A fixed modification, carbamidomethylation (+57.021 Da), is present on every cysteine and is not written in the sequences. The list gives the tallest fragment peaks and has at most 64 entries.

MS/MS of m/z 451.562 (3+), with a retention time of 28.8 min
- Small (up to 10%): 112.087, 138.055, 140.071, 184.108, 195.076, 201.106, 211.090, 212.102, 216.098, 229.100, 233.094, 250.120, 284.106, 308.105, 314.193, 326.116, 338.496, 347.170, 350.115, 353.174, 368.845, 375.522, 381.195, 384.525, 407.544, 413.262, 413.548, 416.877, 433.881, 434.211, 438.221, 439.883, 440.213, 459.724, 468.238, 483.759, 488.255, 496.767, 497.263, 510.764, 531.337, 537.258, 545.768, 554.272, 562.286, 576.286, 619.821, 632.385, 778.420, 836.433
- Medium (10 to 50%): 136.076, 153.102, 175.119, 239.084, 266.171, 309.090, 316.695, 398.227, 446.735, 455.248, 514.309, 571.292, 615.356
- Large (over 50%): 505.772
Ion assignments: 175.119 is y1, 531.337 is y4, 266.171 is y4^2+, 632.385 is y5, 316.695 is y5^2+, 398.227 is y6^2+, 455.248 is y7^2+, 505.772 is y8^2+, 571.292 is y9^2+, 381.195 is y9^3+, 619.821 is y10^2+, 413.548 is y10^3+, 212.102 is b2, 314.193 is y2-NH3, 413.262 is y3-NH3, 514.309 is y4-NH3, 615.356 is y5-NH3, 778.420 is y6-NH3, 446.735 is y7-NH3^2+, 496.767 is y8-H2O^2+, 497.263 is y8-NH3^2+, 562.286 is y9-H2O^2+, 195.076 is b2-NH3, 326.116 is b3-NH3, 184.108 is a2, 201.106 is internal PM-CO, 216.098 is internal TN, 229.100 is internal PM, 233.094 is internal MT, 112.087 is immonium R-NH3, 136.076 is immonium Y
Assignment: NPMTNYTTVRR (confident)
Modifications: none
Explained intensity: 68%
Bonds covered: 8 of 10
Precursor neutral mass: 1351.664 Da

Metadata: Taxon: Homo sapiens. Proteolytic enzyme: trypsin. Fragmented using HCD.